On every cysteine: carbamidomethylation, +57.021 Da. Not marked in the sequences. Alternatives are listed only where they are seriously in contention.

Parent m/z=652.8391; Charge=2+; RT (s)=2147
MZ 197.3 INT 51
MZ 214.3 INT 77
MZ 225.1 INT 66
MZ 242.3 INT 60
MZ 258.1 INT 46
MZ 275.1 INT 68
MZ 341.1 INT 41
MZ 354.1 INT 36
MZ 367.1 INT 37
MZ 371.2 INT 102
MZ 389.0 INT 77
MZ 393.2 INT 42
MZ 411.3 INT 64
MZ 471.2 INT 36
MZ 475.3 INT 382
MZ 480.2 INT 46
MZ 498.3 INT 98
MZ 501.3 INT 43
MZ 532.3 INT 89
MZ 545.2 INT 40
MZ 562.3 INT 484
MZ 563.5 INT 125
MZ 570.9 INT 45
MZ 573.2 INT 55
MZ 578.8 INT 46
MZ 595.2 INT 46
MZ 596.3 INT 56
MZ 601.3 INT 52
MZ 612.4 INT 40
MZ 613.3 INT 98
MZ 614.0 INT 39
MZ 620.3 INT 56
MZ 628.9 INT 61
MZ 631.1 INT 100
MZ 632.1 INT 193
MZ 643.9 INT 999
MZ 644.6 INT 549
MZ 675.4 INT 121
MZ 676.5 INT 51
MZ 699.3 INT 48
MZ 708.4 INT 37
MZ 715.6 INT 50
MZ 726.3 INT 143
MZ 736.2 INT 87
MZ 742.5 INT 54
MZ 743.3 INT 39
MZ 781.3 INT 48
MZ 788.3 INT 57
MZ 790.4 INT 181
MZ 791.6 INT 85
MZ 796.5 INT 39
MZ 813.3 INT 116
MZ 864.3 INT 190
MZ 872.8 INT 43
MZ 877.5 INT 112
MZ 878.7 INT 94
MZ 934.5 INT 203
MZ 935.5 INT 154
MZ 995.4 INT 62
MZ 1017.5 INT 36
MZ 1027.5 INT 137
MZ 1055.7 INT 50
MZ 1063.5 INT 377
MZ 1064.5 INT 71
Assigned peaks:
ion	m/z
y2 +QK	275.1
y4 +SL	475.3
y5 +S	562.3
y6 +L	675.4
y7 +D	790.4
y8 +S	877.5
y9 +G	934.5
y10 +E	1063.5
y10^2	532.3
b2 +QI	242.3
b3 +E	371.2
b7	743.3
y2-NH3	258.1
b2-NH3	225.1
b3-NH3	354.1
b4-NH3	411.3
b5-NH3	498.3
b6-H2O	612.4
b6-NH3	613.3
b7-NH3	726.3
b8-NH3	813.3
a2	214.3
precursor-H2O^2	643.9
y5 13C	563.5
y6 13C	676.5
y9 13C	935.5
y10 13C	1064.5
Assignment: QIEGSDLSSLQK [99%]
Mods: none; Formula: C54H93N15O22; Theoretical neutral mass: 1303.6620 Da; Explained intensity: 61%; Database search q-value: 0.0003; Source protein: Dermokine (Dmkn, Q6P253); Location: 436-447; Neutral mass: 1303.664 Da; Residues the ladder does not order: Q1-I2, S9-L10, Q11-K12

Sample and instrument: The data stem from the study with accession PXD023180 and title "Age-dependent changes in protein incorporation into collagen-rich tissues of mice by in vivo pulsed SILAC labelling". Species: Mus musculus. Experimental condition: treatment: pulsed SILAC heavy lysine diet. The digesting enzyme was trypsin. Fragmentation type: CID. Low-resolution MS/MS; allow 0.5 m/z on fragment masses.